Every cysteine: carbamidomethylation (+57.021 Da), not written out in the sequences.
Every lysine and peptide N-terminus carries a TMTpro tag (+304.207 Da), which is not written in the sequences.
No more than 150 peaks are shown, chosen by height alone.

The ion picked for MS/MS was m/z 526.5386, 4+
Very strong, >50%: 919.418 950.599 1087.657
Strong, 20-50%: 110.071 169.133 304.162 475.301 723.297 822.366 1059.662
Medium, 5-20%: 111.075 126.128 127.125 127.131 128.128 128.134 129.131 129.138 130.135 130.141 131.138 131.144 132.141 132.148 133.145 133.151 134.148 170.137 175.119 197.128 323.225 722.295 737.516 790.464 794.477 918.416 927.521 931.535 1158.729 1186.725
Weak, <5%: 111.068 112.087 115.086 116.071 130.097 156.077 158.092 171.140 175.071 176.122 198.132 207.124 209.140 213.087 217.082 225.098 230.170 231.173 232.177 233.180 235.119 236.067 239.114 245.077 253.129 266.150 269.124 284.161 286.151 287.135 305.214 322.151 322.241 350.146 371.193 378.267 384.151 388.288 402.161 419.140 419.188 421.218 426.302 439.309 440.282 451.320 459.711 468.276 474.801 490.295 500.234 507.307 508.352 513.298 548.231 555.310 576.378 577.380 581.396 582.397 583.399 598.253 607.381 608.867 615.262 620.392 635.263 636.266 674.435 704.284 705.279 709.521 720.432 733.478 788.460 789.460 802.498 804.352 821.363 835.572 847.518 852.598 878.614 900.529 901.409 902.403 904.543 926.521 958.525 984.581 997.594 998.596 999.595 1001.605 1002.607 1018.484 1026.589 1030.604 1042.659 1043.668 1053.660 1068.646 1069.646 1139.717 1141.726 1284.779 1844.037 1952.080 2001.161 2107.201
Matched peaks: 175.119: y(1); 304.162: y(2); 419.188: y(3); 548.231: y(4); 635.263: y(5); 722.295: y(6); 821.363: y(7); 918.416: y(8); 459.711: y(8) 2+; 737.516: b(1); 475.301: b(3) 2+; 490.295: b(8) 3+; 158.092: y(1)-NH3; 286.151: y(2)-H2O; 287.135: y(2)-NH3; 402.161: y(3)-NH3; 704.284: y(6)-H2O; 1068.646: b(4)-H2O; 709.521: a(1); 266.150: internal PVS-H2O; 284.161: internal PVS; 350.146: internal PDH; 371.193: internal PVSS; 419.140: internal SSED; 500.234: internal PVSSE; 615.262: internal PVSSED; 110.071: imm H; 112.087: imm R-NH3; 305.214: cleaved tag; 126.128: reporter ion; 127.125: reporter ion; 127.131: reporter ion; 128.128: reporter ion; 128.134: reporter ion; 129.131: reporter ion; 129.138: reporter ion; 130.135: reporter ion; 130.141: reporter ion; 131.138: reporter ion; 131.144: reporter ion; 132.141: reporter ion; 132.148: reporter ion; 133.145: reporter ion; 133.151: reporter ion; 134.148: reporter ion; 111.075: imm H iso1; 176.122: y(1) iso1; 1069.646: b(4)-H2O iso1
Top hit: KPDHVPVSSEDER
Est. probability: 0.99
Theoretical neutral mass: 2102.1253 Da; Mass error: -0.0 ppm; Intensity explained: 43%; Cleavages seen: 10 of 12; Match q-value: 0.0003; Neutral mass: 2102.125 Da

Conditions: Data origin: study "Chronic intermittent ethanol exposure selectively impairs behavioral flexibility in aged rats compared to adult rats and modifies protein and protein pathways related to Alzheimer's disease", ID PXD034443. The sample is from Rattus norvegicus. Sample details: material: hippocampus; time: young adult (8 weeks old at start); tmt mix: ethanol gavage and water gavage rats; fraction: 21. The protease used was trypsin. Instrument for these spectra: Q Exactive HF.